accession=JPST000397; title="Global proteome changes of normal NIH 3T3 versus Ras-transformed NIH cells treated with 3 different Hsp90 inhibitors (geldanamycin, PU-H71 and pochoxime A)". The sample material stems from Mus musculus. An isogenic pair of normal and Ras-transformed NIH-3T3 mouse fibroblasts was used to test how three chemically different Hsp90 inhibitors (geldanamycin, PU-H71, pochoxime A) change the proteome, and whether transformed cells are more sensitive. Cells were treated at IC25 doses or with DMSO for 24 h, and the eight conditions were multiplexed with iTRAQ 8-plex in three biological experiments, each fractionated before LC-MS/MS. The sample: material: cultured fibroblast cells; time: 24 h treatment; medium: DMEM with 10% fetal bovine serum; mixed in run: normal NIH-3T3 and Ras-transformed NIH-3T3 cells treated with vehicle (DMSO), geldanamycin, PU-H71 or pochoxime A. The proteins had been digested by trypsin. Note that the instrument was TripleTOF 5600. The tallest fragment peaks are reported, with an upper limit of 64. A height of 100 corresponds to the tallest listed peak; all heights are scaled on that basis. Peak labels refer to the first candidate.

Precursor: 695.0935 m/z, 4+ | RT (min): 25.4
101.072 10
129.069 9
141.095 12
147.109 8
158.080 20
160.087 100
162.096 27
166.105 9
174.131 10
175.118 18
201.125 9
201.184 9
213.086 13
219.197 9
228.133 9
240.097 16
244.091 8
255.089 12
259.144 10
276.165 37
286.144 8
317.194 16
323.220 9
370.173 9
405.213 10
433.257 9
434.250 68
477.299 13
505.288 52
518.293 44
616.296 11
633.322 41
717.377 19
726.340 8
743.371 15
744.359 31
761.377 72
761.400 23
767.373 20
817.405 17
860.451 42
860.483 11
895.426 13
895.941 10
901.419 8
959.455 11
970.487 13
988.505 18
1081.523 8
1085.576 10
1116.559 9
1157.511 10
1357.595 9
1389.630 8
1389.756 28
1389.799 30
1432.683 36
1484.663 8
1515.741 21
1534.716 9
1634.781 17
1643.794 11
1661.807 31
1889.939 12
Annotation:
imm. Q: 101.072
y1: 175.118
int PD: 213.086
int QV: 228.133
int QD: 244.091
y2-NH3: 259.144
y2: 276.165
y3: 405.213
b1: 434.250
a2: 477.299
b2: 505.288
y4: 518.293
y5-NH3: 616.296
y5: 633.322
b4: 717.377
y6-H2O: 743.371
y6-NH3: 744.359
y6: 761.377
b11 2+: 767.373
y7: 860.451
b13 2+: 895.426
b14 2+: 959.455
y8-H2O: 970.487
y8: 988.505
y9: 1116.559
b10: 1432.683
b11-H2O: 1515.741
b12-H2O: 1643.794
b12: 1661.807
Match: (+304.21)-EAPDTAEREETQQQVQDLETR 99%
PTMs: an iTRAQ 8-plex tag on the N-terminus
Mass error: +1.1 ppm
Share of listed intensity explained: 57%
Bonds covered: 14 of 20
Protein match: Homer protein homolog 3 (Homer3, Q99JP6)
Position in protein: 278-298
Precursor neutral mass: 2776.345 Da
Order taken from the database: P3-D4, T5-E10